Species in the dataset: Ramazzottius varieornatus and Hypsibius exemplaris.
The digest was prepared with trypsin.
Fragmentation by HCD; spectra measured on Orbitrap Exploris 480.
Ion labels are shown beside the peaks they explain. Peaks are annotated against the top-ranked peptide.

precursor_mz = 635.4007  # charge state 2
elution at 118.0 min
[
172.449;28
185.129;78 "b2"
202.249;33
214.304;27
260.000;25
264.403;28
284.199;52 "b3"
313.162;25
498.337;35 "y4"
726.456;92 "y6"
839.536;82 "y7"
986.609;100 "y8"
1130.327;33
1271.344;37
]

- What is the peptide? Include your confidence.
  LAVFIEVPLLR - 0.99

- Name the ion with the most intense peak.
  m/z 986.609 is due to y8, that is, the last 8 residues (FIEVPLLR), charge 1+.

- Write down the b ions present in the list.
  b2 and b3.

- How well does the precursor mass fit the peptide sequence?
  The deviation from the calculated m/z of 635.4001 is +0.9 ppm.